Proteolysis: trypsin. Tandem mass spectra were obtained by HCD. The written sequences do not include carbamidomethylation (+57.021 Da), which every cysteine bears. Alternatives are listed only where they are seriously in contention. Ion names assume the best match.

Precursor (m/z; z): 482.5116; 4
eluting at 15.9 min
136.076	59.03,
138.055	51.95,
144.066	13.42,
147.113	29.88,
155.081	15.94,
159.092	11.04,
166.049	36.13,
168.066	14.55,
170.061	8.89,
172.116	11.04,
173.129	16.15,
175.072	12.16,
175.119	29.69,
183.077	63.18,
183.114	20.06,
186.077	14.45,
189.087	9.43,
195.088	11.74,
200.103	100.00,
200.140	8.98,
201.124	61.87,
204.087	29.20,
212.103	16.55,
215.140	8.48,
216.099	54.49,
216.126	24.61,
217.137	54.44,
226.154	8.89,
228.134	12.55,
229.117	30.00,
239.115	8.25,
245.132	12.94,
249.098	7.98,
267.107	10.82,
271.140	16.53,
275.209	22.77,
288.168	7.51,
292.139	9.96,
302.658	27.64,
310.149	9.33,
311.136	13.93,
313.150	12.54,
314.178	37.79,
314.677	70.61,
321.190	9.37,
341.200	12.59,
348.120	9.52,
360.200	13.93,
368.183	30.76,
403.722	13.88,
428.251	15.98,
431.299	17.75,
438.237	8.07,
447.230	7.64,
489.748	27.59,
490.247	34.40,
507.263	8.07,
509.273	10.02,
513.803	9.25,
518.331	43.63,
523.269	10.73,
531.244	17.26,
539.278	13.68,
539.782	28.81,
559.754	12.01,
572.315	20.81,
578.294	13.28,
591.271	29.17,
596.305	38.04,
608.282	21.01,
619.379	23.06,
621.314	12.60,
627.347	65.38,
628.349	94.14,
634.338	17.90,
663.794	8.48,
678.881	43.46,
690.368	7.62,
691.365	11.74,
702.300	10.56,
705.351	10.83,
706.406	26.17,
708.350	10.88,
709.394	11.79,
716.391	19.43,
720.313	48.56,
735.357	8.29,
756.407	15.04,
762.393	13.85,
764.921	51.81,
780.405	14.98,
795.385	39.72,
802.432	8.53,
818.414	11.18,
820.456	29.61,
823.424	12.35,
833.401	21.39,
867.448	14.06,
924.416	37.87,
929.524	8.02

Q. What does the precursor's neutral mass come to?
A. M = (m/z − 1.00728) × 4 = 1926.017 Da.

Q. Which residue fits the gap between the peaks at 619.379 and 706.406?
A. A difference of 87.027 is observed; it matches serine (S), residue mass 87.032.

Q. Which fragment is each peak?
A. 200.103 is b2, 183.077 is b2-NH3, 764.921 is y15^2, 518.331 is y5, 596.305 is internal-PPKDAS, 147.113 is y1, 820.456 is y8, 706.406 is y7, 619.379 is y6, 275.209 is y2, 716.391 is y14^2, 431.299 is y4, 271.140 is b3, 756.407 is y15-NH3^2, 818.414 is b8-H2O, 705.351 is b14^2, 509.273 is internal-PPKDA, 802.432 is y8-H2O, 438.237 is internal-PPKD

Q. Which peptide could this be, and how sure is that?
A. AQAQPPKDASINSTSGVKK
How sure: near certain, 99%